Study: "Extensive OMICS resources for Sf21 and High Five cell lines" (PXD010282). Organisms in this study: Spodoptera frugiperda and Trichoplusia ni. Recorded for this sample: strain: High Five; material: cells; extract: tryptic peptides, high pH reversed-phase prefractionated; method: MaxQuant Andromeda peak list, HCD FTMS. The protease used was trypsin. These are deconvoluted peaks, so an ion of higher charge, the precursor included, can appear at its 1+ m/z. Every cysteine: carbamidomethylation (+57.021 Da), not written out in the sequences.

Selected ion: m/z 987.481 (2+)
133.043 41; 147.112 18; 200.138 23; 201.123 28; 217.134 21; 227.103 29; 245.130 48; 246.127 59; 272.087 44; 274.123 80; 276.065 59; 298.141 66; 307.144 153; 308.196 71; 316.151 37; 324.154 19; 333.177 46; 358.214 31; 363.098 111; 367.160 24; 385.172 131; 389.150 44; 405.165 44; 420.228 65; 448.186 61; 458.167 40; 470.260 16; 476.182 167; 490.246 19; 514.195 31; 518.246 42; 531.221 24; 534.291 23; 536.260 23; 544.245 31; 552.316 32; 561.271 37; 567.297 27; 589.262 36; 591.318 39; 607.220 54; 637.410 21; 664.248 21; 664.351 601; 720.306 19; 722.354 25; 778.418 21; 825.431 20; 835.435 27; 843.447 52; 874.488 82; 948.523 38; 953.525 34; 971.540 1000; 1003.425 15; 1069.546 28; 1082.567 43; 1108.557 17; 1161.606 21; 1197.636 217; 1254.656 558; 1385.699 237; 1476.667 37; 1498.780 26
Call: ISDCLMGPEPPLPFLCK - almost certain
Modifications: only the fixed ones | Elemental formula: C88H140N20O25S3 | Explained intensity: 83% | Bond coverage: 13 of 16 | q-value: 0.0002 | From protein: Uncharacterized protein LOC113496072 (LOC113496072, A0A7E5VRQ4) | Measured neutral mass: 1972.947 Da
Interpreted peaks: 133.043 imm. C(cam), 147.112 y1, 201.123 b2, 227.103 PE internal, 245.130 LM internal, 246.127 CL-28 internal, 274.123 CL internal, 276.065 DC internal, 298.141 b3-18, 307.144 y2, 308.196 PPL internal, 316.151 b3, 324.154 PEP internal, 358.214 LPF internal, 363.098 SDC internal, 389.150 DCL internal, 405.165 CLM internal, 420.228 y3, 448.186 a4, 458.167 b4-18, 476.182 b4, 518.246 PFLC internal, 534.291 PEPPL internal, 552.316 PPLPF internal, 561.271 a5, 567.297 y4, 589.262 b5, 664.351 y5, 720.306 b6, 874.488 y7, 971.540 y8, 1003.425 b9, 1082.567 y9-18, 1197.636 y10, 1254.656 y11, 1385.699 y12, 1498.780 y13